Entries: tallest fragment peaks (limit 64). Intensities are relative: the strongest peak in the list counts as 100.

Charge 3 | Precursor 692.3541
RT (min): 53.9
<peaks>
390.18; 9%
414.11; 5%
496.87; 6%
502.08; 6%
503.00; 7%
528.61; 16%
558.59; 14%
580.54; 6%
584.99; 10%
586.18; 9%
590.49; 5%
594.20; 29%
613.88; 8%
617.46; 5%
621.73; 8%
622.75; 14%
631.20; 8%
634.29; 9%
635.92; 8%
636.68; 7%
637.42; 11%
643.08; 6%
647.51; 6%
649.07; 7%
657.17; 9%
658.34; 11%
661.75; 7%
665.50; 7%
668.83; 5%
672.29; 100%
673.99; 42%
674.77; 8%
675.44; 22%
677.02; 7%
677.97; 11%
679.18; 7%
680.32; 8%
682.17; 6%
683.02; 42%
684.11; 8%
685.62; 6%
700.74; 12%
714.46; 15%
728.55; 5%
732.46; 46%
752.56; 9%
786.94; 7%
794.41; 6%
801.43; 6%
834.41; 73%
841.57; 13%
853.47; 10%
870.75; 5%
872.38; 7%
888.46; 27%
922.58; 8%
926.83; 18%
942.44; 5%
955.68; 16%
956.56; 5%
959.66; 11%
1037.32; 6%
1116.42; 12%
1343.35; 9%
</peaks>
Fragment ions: y7 at 675.44, y8 at 732.46, y10 at 888.46, y11 at 959.66, b4 at 390.18, b7 at 631.20, b9 at 801.43, b10 at 872.38, b12 at 1116.42, b13^2 at 594.20, b14^2 at 622.75, b15^2 at 672.29, b16^2 at 700.74, b19^2 at 834.41, b22^2 at 955.68, y7-NH3 at 658.34, y8-H2O at 714.46, b14-H2O^2 at 613.88
Putative IDs:
* AC(+57.02)SAIGAGIAMIAGVGPGIGQGF (very likely)
Theoretical neutral mass: 2074.0340 Da
Precursor error: +3.1 ppm
Intensity explained: 49%
Precursor neutral mass: 2074.040 Da
Termini: one end was not made by the enzyme

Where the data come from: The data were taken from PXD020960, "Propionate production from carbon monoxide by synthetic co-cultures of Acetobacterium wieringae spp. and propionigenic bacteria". Species in the dataset: Acetobacterium wieringae and Anaerotignum neopropionicum DSM 3847. Conditions of this sample: strain: Acetobacterium wieringae strain JM + Anaerotignum neopropionicum DSM 3847; material: cell pellet; treatment: carbon monoxide with 20 mM acetate; medium: basal medium with 1 mM formate, 0.1 g/L yeast extract, 20 mM acetate, CO/N2/CO2 (50:30:20) headspace; time: day 4; extract: SDS lysate, in-gel trypsin digest; fraction: gel slice 2. The protease used was trypsin. Fragmentation by CID; spectra measured on LTQ Orbitrap. The fragment scans are low resolution (about ±0.5 m/z).